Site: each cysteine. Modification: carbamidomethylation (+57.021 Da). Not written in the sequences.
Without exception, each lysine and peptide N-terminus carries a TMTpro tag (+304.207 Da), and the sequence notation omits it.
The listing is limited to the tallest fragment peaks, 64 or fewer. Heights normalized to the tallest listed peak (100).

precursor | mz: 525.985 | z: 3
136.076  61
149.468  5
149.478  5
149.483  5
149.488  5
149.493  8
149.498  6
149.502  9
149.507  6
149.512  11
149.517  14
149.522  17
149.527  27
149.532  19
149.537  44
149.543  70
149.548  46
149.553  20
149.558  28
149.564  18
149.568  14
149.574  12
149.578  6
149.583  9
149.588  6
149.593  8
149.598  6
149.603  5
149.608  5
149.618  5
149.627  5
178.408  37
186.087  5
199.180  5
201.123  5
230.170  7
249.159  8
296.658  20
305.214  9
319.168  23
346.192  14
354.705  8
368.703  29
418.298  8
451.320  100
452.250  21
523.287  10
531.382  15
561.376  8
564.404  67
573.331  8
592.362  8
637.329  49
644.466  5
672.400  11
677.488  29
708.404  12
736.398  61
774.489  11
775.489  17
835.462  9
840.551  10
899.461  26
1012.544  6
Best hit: M(ox)ANVYLIK - 0.99
Elemental formula: C60[13C]14H124N12[15N]4O18S
Theoretical neutral mass: 1574.9351 Da
Matched intensity: 42%
Bond coverage: 7 of 7
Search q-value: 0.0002
Protein's organism: Homo sapiens
Precursor neutral mass: 1574.933 Da
Peptide ends: one end was not made by the enzyme
Peak assignments: imm. Y = 136.076 | intact tag = 305.214 | y1 = 451.320 | b1 = 452.250 | b2 = 523.287 | y2 = 564.404 | b3-CH4SO = 573.331 | b3 = 637.329 | b4-CH4SO = 672.400 | y3 = 677.488 | a4 = 708.404 | b4 = 736.398 | b5-CH4SO = 835.462 | y4 = 840.551 | b5 = 899.461 | b6 = 1012.544

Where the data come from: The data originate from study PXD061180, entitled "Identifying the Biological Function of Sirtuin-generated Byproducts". Material from Homo sapiens was analysed. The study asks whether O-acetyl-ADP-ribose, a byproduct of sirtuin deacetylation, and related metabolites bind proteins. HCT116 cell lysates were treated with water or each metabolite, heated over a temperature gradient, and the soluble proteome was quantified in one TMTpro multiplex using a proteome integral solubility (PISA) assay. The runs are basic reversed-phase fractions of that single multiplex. Experimental condition: strain: HCT116; material: cell lysate; extract: soluble fraction after 48-58 °C heat gradient; multiplexed treatments: water control, O-acetyl-ADP-ribose, ADP-ribose, nicotinamide, NAD, AMP (1 mM each). enzyme=trypsin. Measured on Orbitrap Fusion Lumos (HCD).